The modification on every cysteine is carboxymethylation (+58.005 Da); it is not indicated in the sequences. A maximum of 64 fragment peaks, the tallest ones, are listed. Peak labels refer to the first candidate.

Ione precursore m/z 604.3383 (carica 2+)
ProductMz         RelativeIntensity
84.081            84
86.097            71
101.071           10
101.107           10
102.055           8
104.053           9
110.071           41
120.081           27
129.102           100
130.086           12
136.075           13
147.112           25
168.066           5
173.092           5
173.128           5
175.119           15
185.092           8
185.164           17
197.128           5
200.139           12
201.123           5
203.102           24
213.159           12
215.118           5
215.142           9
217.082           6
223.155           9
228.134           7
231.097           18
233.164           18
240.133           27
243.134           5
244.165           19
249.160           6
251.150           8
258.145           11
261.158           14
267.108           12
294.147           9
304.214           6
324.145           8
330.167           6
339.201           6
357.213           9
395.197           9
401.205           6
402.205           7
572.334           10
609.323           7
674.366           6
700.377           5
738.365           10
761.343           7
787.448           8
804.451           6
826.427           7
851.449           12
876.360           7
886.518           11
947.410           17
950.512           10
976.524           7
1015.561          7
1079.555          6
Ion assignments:
y1	147.11
y2	294.15
y3	395.20
y5	609.32
y6	738.37
y7	851.45
y8	950.51
y9	1079.56
b2	258.15
b3	357.21
b6	700.38
y1-H2O	129.10
y1-NH3	130.09
y6-CH4SO	674.37
y7-CH4SO	787.45
y8-CH4SO	886.52
y9-CH4SO	1015.56
b2-H2O	240.13
b3-H2O	339.20
a1	101.11
p-CH4SO²⁺	572.33
imm K-NH3	84.08
imm L/I	86.10
imm E	102.06
imm M	104.05
Best hit: KEVLETITM[Oxidation]K
Posterior probability: 0.90
Modified residues: oxidation on M9; Monoisotopic mass: 1206.6530 Da; Matched intensity: 53%; Neutral mass: 1206.662 Da; Residues the ladder does not order: none

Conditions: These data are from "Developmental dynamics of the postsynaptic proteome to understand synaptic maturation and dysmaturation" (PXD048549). The study covers Callithrix jacchus and Mus musculus. The protease here was trypsin. For these measurements the instrument was Q Exactive HF-X and fragmentation was done by HCD.